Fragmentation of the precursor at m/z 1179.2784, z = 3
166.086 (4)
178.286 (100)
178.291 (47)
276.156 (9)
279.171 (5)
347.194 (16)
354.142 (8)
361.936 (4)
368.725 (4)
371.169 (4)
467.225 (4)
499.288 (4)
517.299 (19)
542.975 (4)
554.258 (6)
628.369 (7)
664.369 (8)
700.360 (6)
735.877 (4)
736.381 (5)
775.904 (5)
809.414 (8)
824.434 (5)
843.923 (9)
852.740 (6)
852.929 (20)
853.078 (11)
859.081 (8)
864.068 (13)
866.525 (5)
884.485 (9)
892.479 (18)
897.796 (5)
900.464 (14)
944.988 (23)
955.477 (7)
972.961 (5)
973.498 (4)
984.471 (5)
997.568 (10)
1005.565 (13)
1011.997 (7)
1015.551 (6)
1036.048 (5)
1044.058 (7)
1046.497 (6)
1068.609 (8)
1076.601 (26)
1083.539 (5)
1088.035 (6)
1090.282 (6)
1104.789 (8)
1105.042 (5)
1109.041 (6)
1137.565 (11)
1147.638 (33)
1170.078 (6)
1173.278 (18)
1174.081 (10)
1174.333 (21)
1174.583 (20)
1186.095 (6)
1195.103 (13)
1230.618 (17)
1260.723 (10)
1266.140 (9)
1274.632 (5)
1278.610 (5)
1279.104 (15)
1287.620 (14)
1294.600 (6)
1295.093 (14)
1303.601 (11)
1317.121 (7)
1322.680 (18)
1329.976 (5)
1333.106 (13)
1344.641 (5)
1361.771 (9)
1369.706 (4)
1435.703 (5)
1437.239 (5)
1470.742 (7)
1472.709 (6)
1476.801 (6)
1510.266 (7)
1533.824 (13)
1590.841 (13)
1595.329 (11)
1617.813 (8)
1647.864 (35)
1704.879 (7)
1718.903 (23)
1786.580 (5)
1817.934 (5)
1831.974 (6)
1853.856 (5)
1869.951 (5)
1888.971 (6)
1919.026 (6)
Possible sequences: no peptide assigned

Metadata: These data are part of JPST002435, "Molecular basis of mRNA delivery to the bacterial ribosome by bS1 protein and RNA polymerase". The sample was prepared from Escherichia coli. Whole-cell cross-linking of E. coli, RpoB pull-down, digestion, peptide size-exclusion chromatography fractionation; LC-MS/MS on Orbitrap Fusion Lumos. Sample details: fraction: peptide SEC fraction 5. The protein sample was treated with trypsin for digestion. The measurements used Orbitrap Fusion Lumos as the mass spectrometer and HCD for fragmentation.